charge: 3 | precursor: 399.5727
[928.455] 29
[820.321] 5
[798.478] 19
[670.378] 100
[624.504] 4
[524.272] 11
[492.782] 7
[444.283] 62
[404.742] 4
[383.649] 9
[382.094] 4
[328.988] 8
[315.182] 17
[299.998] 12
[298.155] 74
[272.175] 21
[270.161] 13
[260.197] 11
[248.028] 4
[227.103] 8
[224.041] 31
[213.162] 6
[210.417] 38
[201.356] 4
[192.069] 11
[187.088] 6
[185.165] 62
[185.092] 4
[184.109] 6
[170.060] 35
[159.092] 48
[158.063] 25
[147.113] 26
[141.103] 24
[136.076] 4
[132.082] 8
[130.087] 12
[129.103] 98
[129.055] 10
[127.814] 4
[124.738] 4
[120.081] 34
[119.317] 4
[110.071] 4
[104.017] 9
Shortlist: {"VLWKPEPSLK": "99%"}
Chemical formula: C58H93N13O14
Cleavages seen: 6 of 9
From protein: L-arabinose isomerase (araA, P94523)
Taxon: Bacillus subtilis
Measured neutral mass: 1195.696 Da
Stretches of unproven order: V1-L2, P5-E6, P7-S8
Labelled peaks:
147.113 y1 +K
260.197 y2 +L
444.283 y4 +PS
670.378 y6 +PE
798.478 y7 +K
492.782 y8^2+ +W
213.162 b2 +VL
129.103 y1-H2O
130.087 y1-NH3
185.165 a2
524.272 internal PEPSL
159.092 Imm-W

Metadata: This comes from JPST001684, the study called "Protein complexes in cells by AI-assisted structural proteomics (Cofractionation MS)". The sample analysed here came from Bacillus subtilis subsp. subtilis str. 168. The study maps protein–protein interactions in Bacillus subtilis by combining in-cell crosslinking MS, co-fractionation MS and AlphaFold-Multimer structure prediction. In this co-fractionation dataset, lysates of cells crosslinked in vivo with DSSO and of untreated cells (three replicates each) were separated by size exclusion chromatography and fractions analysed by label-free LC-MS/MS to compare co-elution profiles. Protease used: trypsin. The mass spectrometer used for acquisition was Q Exactive.